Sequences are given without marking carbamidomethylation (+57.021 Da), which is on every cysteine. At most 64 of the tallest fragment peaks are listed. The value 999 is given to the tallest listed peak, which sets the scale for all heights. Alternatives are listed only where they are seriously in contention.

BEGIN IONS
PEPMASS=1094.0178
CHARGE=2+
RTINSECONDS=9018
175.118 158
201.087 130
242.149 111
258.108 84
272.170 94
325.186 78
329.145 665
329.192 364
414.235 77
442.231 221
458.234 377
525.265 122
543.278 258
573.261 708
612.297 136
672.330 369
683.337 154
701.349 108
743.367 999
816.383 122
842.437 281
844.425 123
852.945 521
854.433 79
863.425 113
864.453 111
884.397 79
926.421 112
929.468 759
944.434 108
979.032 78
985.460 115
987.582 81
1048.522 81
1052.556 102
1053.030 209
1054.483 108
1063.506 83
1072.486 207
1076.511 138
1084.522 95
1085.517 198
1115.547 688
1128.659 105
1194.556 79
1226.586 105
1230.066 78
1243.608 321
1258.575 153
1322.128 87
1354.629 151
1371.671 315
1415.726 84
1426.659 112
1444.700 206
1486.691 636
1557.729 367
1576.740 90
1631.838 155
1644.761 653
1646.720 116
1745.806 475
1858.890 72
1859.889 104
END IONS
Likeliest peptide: AEQLTSADQQWSVAVDEGPR
P(correct): 99%
Mods: none
Molecular formula: C92H143N27O35
Calculated mass: 2186.0240 Da
Intensity explained: 77%
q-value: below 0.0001
Stretches of unproven order: A1-E2
Fragment matches:
743.37: y7
929.47: y9
573.26: y5
1115.55: y10
329.15: b3
1644.76: y15
1486.69: y13
1745.81: y16
458.23: y4
672.33: y6
1557.73: y14
329.19: y3
1243.61: y11
1371.67: y12
842.44: y8
543.28: b5
442.23: b4
1072.49: b10
175.12: y1
683.34: b7-H2O
1258.58: b11
1354.63: y12-NH3
612.30: b6-H2O
201.09: b2
525.27: b5-H2O
985.46: y18-NH3^2
926.42: b9-H2O
1426.66: b13-H2O
242.15: int. QL
1054.48: b10-H2O
944.43: b9
701.35: b7
1226.59: y11-NH3
1859.89: y17 isotope
272.17: y2
258.11: int. EQ
414.24: a4
1858.89: y17

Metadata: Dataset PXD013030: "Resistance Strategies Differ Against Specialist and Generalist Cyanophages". The sample: organism: Synechococcus; treatment: uninfected. The proteins underwent trypsin digestion. Fragment spectra were generated by HCD and measured on Q Exactive.